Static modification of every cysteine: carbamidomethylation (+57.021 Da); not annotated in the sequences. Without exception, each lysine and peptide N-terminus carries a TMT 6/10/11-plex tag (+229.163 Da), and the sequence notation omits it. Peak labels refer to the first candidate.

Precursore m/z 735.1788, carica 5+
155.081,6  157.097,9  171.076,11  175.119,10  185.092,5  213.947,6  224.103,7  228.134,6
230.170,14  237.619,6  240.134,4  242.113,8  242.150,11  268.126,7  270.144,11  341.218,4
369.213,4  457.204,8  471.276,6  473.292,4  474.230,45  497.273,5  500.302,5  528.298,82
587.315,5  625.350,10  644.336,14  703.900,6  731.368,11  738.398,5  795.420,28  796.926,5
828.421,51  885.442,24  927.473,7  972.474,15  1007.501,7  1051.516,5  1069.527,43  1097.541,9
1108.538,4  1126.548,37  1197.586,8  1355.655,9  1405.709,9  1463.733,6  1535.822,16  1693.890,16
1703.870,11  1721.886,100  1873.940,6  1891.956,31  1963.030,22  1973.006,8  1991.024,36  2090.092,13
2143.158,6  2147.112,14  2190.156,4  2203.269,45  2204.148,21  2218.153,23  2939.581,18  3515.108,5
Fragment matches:
m/z 175.119: y1+ +R
m/z 474.230: y4+ +P(ox)GE
m/z 237.619: y4++
m/z 587.315: y5+ +L
m/z 644.336: y6+ +G
m/z 731.368: y7+ +S
m/z 828.421: y8+ +P
m/z 885.442: y9+ +G
m/z 972.474: y10+ +S
m/z 1069.527: y11+ +P
m/z 1126.548: y12+ +G
m/z 1197.586: y13+ +A
m/z 1355.655: y15+ +GT
m/z 927.473: y28+++
m/z 471.276: b3+ +GPS
m/z 528.298: b4+ +G
m/z 625.350: b5+ +P
m/z 738.398: b6+ +P(ox)
m/z 795.420: b7+ +G
m/z 1007.501: b9+ +PD
m/z 1535.822: b12+ +GNK
m/z 796.926: b13++ +G
m/z 1721.886: b14+ +E
m/z 1891.956: b16+ +P(ox)G
m/z 1991.024: b17+ +V
m/z 2090.092: b18+ +V
m/z 2147.112: b19+ +G
m/z 2218.153: b20+ +A
m/z 457.204: y4-NH3+
m/z 1051.516: y11-H2O+
m/z 1108.538: y12-H2O+
m/z 1703.870: b14-H2O+
m/z 1873.940: b16-H2O+
m/z 1973.006: b17-H2O+
m/z 500.302: a4+
m/z 1693.890: a14+
m/z 1963.030: a17+
m/z 2190.156: a20+
m/z 155.081: internal GP
m/z 157.097: internal GV
m/z 171.076: internal P(ox)G
m/z 185.092: internal PS
m/z 224.103: internal PSG-H2O
m/z 228.134: internal VGA
m/z 242.113: internal PSG
m/z 270.144: internal P(ox)GV
m/z 369.213: internal P(ox)GVV
m/z 497.273: internal P(ox)GVVGA
m/z 230.170: tag ion
Matches:
* GPSGPP(ox)GPDGNKGEP(ox)GVVGAVGTAGPSGPSGLP(ox)GER (favoured)
Measured neutral mass: 3670.858 Da

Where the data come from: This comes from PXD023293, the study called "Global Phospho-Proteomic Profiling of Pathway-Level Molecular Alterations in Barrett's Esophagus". The sample derives from Homo sapiens. Recorded for this sample: material: esophageal biopsy; multiplexed: Barrett's esophagus, paired adjacent normal and non-Barrett's control biopsies. Digest: trypsin. Tandem mass spectra were obtained on Q Exactive HF-X. The software merged each recognised isotope cluster into one peak at charge 1.